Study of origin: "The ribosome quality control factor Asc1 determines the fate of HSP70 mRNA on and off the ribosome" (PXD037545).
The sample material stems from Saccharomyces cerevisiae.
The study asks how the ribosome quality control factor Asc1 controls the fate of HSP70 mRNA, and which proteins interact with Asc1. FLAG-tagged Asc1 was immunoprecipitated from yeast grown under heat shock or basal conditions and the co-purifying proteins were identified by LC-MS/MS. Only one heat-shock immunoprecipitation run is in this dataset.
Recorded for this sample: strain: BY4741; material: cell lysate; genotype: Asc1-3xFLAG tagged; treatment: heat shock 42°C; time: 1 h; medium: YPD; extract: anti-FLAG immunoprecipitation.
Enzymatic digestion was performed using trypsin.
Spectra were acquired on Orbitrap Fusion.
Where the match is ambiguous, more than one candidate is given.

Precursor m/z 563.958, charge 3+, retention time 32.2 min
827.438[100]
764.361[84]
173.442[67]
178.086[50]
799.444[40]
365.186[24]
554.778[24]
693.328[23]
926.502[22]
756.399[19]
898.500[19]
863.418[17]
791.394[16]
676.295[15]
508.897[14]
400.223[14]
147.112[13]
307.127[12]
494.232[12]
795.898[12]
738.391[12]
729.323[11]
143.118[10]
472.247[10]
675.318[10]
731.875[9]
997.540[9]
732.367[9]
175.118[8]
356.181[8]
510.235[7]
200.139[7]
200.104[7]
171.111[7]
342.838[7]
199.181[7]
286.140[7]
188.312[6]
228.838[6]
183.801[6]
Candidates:
1) VQDRGLSAVAQAESMK, 99%
Molecular formula: C69H120N22O25S; Theoretical neutral mass: 1688.8516 Da; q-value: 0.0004; From protein: Small ribosomal subunit protein uS3 (RPS3, P05750); Stretches of unproven order: D3-S7, Q11-A12, S14-M15
Assigned peaks:
827.438[100] [b8]
764.361[84] [y7]
173.442[67] [?]
178.086[50] [?]
799.444[40] [a8]
365.186[24] [y3]
554.778[24] [?]
693.328[23] [y6]
926.502[22] [b9]
756.399[19] [b7]
898.500[19] [?]
863.418[17] [y8]
791.394[16] [?]
676.295[15] [y6-NH3]
508.897[14] [?]
400.223[14] [?]
147.112[13] [y1]
307.127[12] [?]
494.232[12] [y4]
795.898[12] [y15 2+]
738.391[12] [b7-H2O]
729.323[11] [?]
143.118[10] [internal-GL-CO]
472.247[10] [?]
675.318[10] [y6-H2O]
731.875[9] [y14 2+]
997.540[9] [b10]
732.367[9] [?]
175.118[8] [?]
356.181[8] [?]
510.235[7] [?]
200.139[7] [a2]
200.104[7] [internal-AQ]
171.111[7] [internal-GL]
342.838[7] [?]
199.181[7] [?]
286.140[7] [?]
188.312[6] [?]
228.838[6] [?]
183.801[6] [?]